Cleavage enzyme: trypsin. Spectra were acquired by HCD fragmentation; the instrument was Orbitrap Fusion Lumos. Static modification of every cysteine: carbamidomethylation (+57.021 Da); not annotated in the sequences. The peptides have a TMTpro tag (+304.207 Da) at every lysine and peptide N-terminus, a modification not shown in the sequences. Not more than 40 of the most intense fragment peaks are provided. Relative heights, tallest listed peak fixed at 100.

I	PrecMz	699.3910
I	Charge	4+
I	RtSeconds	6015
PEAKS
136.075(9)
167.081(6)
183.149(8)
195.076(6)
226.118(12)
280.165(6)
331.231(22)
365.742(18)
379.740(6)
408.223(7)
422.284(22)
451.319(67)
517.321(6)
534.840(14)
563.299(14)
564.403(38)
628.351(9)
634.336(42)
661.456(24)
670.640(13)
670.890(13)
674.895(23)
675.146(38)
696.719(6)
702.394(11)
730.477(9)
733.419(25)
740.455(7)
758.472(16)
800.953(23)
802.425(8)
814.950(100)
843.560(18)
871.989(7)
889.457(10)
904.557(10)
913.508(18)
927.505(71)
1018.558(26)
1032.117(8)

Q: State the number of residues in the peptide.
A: 19 amino acid residues.

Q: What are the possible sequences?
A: EEAPASPLRPLYPQIS[+79.9663]PLK, high

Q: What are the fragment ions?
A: 136.075 is imm. Y, 226.118 is internal-PQ, 331.231 is y3++, 365.742 is y4-H3PO4++, 422.284 is y5-H3PO4++, 451.319 is y1+, 534.840 is y7-H3PO4++, 563.299 is b2+, 564.403 is y2+, 628.351 is b9++, 634.336 is b3+, 661.456 is y3+, 674.895 is p-H3PO4++++, 675.146 is p-H3PO4++++ 13C, 730.477 is y4-H3PO4+, 733.419 is b11++, 802.425 is b5+, 814.950 is b12++, 843.560 is y5-H3PO4+, 889.457 is b6+, 904.557 is y13-H3PO4++, 927.505 is b14++, 1018.558 is b16-H3PO4++, 1032.117 is y16-H3PO4++

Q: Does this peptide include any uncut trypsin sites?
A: No site was missed.